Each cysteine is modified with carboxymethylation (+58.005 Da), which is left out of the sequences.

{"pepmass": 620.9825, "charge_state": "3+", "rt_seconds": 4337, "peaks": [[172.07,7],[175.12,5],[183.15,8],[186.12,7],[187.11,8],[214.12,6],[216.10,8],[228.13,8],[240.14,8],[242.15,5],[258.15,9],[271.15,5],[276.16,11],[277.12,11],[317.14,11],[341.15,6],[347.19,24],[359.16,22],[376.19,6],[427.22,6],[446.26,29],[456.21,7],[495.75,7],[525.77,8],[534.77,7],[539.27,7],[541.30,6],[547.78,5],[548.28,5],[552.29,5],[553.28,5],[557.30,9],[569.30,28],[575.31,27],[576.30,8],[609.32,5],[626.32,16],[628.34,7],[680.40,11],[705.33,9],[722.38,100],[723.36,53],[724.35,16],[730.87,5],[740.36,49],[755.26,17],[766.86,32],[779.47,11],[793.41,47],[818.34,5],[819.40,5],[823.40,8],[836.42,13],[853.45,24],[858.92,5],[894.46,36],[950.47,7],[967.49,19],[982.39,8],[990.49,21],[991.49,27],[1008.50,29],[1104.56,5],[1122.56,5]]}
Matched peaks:
276.16	y2
347.19	y3
446.26	y4
575.31	y5
722.38	y6
793.41	y7
894.46	y8
1008.50	y9
359.16	b3
456.21	b4
569.30	b5
626.32	b6
740.36	b7
853.45	b8
427.22	b8²⁺
967.49	b9
534.77	b10²⁺
258.15	y2-H2O
557.30	y5-H2O
990.49	y9-H2O
991.49	y9-NH3
495.75	y9-H2O²⁺
1104.56	y10-NH3
609.32	y11-H2O²⁺
341.15	b3-H2O
836.42	b8-NH3
950.47	b9-NH3
525.77	b10-H2O²⁺
1122.56	b11-NH3
541.30	a5
172.07	int GN
216.10	int NT
228.13	int NL
277.12	int FE
376.19	int FEV
Shortlist:
#1 KDDPIGNLNTAFEVAEK	99%
Intensity explained: 69%

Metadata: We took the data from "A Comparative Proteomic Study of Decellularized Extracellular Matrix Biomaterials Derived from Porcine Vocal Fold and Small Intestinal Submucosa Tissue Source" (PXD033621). Sample source (organism): Sus scrofa. Vocal fold dECM made by NaCl lysis, nuclease and isopropanol washes, then cryomilling. Lysates run as a single stacking gel band, reduced with DTT, alkylated with iodoacetic acid, trypsin digested. Nano-LC C18 3 h gradient, Orbitrap Fusion, HCD top speed. Enzyme: trypsin. Mass spectrometer: Orbitrap Fusion.